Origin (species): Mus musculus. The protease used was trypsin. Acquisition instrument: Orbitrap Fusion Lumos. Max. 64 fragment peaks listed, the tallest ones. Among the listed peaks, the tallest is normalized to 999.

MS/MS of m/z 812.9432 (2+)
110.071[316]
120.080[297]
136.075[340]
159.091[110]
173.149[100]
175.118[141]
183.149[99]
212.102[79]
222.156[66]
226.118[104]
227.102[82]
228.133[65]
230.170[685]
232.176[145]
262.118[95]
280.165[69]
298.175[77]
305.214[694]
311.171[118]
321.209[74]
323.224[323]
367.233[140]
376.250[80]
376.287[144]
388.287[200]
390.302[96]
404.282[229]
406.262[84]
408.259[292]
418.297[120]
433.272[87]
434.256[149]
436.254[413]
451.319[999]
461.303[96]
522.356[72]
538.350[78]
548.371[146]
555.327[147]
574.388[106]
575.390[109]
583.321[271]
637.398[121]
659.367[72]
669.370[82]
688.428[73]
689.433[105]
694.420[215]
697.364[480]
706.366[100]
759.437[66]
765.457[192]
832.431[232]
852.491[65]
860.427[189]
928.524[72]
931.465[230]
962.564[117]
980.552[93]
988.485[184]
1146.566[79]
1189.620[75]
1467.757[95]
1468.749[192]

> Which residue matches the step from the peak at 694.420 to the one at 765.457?
The gap comes to 71.037. The residue that fits is alanine (A), residue mass 71.037.

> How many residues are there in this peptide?
A total of 8 residues.

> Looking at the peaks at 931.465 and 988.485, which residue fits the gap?
The residue mass of glycine (G) is 57.021, which matches the gap of 57.020.

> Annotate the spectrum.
[(451.319, "y1"), (305.214, "whole tag"), (697.364, "b3"), (436.254, "b1"), (136.075, "imm(Y)"), (120.080, "imm(F)"), (408.259, "a1"), (583.321, "b2"), (832.431, "a4"), (931.465, "b5"), (694.420, "y3"), (765.457, "y4"), (860.427, "b4"), (988.485, "b6"), (555.327, "a2"), (637.398, "y2"), (159.091, "imm(W)"), (262.118, "internal FN"), (669.370, "a3"), (1189.620, "y7"), (928.524, "y5")]

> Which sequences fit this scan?
1. [TMTpro]-MFNYAGWK[TMTpro] (confident)

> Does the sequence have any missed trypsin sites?
No site was missed.

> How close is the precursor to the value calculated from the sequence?
Referenced to the computed m/z of 812.9437, the error is -0.6 ppm.

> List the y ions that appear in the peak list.
y1, y2, y3, y4, y5 and y7.